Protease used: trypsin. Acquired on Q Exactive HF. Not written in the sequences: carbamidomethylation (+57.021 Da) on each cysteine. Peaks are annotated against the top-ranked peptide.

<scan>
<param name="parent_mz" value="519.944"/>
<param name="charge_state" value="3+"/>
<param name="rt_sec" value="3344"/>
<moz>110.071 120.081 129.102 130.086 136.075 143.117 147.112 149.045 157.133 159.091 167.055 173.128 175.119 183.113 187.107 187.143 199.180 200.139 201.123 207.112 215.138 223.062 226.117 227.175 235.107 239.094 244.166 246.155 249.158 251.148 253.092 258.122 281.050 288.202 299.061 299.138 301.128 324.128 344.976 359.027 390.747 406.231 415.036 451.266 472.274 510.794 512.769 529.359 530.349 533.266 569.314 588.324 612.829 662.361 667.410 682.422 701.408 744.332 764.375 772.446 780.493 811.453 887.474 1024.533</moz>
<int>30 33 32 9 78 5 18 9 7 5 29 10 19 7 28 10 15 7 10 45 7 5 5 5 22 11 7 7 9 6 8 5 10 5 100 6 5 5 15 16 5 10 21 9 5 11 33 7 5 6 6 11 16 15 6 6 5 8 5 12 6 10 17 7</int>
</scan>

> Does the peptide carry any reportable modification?
The answer is no.

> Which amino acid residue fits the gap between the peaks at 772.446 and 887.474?
A gap of 115.028 fits aspartate (D), residue mass 115.027.

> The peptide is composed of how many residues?
A total of 13 residues.

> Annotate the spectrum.
175.119: y1 +R, 288.202: y2 +L, 451.266: y3 +Y, 588.324: y4 +H, 701.408: y5 +I, 772.446: y6 +A, 887.474: y7 +D, 1024.533: y8 +H, 512.769: y8++, 569.314: y9++ +I, 612.829: y10++ +S, 662.361: y11++ +V, 235.107: b2 +AY, 207.112: a2, 324.128: int. HDA, 110.071: immonium H, 136.075: immonium Y

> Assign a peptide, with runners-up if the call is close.
- AYVSIHDAIHYLR 99%

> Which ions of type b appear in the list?
b2.

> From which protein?
tRNA (cytosine(34)-C(5))-methyltransferase (A0A7M7Q6Y7), residues 671 to 683 (not unique: other genes encoding it, 2).

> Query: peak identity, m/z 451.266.
m/z 451.266 is y3: the last 3 residues (YLR), charge 1+.